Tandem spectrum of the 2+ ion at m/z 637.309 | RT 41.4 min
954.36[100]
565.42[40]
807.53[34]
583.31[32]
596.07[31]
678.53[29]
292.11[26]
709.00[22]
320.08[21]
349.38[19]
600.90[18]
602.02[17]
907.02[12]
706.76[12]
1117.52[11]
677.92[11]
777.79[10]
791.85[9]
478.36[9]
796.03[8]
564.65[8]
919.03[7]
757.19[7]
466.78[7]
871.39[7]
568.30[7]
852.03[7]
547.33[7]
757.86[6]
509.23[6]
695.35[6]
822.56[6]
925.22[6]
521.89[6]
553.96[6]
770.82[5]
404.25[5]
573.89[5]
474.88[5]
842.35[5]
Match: (cam)-VYFEISESSR (confidence 0.90)
PTMs: carbamidomethylation on the N-terminus
Chemical formula: C56H84N14O20
Explained intensity: 56%
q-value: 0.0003
Neutral mass: 1272.603 Da
Fragment assignments:
mz,ion
349.38,y3+ +SSR
565.42,y5+ +SE
678.53,y6+ +I
807.53,y7+ +E
404.25,y7++
954.36,y8+ +F
1117.52,y9+ +Y
320.08,b2+ +(cam)-VY
596.07,b4+ +FE
925.22,b7+ +ISE
547.33,y5-H2O+
292.11,a2+
568.30,a4+

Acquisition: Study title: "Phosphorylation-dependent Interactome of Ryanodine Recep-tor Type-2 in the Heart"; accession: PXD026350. Biological source: Mus musculus. The study maps proteins that bind the cardiac ryanodine receptor RyR2 in mouse ventricles and asks how phosphorylation at serine 2814 changes these interactions. Wild-type ventricular lysates were pulled down with anti-RyR2 antibody, IgG isotype control or beads only. Parallel anti-RyR2 pull-downs were done from wild-type, S2814A (non-phosphorylatable) and S2814D (phosphomimetic) knock-in mice. The sample: material: heart ventricle lysate. The protein sample was treated with trypsin for digestion. Instrument used: LTQ Orbitrap Discovery. Fragmentation used: CID. MS2 resolution: low (0.5 m/z tolerance).